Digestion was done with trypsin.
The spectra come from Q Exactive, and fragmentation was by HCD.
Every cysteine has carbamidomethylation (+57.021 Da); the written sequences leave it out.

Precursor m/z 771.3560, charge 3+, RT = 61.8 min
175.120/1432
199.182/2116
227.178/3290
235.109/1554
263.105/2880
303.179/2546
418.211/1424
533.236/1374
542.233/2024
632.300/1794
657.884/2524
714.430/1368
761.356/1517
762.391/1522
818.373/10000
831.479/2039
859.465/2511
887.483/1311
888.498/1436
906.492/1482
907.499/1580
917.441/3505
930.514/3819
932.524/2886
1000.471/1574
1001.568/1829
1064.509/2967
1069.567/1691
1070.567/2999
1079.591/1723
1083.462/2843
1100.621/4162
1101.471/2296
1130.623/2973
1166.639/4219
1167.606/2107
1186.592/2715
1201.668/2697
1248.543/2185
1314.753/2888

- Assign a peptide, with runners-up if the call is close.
  NGYHGDLNETFFVGEVDDGAR, 99%

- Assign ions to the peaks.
  175.12: y1 +R, 303.18: y3 +GA, 418.21: y4 +D, 533.24: y5 +D, 632.30: y6 +V, 761.36: y7 +E, 818.37: y8 +G, 917.44: y9 +V, 1064.51: y10 +F, 1101.47: b10, 1248.54: b11 +F, 1083.46: b10-H2O, 542.23: b10-H2O^2

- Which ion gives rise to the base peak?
  The peak at m/z 818.373 comes from y8, that is, the last 8 residues (GEVDDGAR), charge 1+.

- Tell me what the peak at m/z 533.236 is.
  Peak at m/z 533.236, assigned y5: the last 5 residues (DDGAR), charge 1+.

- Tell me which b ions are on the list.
  b10 and b11.

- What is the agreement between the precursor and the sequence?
  Calculation gives m/z 771.3453, hence an error of +13.8 ppm.